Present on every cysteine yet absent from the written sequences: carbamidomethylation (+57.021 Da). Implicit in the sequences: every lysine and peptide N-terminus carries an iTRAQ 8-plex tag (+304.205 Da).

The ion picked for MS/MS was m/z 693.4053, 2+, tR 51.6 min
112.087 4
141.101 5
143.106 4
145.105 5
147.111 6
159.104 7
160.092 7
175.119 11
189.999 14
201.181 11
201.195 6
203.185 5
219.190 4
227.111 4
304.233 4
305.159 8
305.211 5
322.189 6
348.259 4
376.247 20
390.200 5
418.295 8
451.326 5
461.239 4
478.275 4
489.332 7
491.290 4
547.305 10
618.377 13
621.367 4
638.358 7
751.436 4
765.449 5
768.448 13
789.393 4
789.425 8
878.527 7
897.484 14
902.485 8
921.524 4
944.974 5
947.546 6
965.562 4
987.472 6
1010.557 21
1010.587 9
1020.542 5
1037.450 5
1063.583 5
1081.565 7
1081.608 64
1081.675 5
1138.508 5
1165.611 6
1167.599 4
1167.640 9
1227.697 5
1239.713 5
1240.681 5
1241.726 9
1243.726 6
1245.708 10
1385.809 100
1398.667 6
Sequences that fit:
1. AIEFLSVFR (confidence 0.99)
PTMs: only the fixed ones; Formula: C59[13C]7H104N15[15N]O16; Calculated mass: 1384.8021 Da; Error: -4.4 ppm; Bonds covered: 8 of 8; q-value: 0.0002; Species: Mus musculus; Residues whose order the peaks leave open: none
Identified fragments:
175.119	y1
322.189	y2
621.367	y5
768.448	y6
897.484	y7
1010.557	y8
376.247	b1
489.332	b2
618.377	b3
765.449	b4
878.527	b5
965.562	b6
305.159	y2-NH3
947.546	b6-H2O
348.259	a1
1385.809	precursor
390.200	int(IEF)
112.087	imm(R-NH3)
305.211	cleaved tag

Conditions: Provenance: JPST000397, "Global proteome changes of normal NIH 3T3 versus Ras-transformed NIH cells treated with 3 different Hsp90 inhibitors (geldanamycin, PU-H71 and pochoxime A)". The sample comes from Mus musculus. Conditions of this sample: material: cultured fibroblast cells; time: 24 h treatment; medium: DMEM with 10% fetal bovine serum; mixed in run: normal NIH-3T3 and Ras-transformed NIH-3T3 cells treated with vehicle (DMSO), geldanamycin, PU-H71 or pochoxime A. Cleaved with trypsin. Mass spectrometer used: TripleTOF 5600.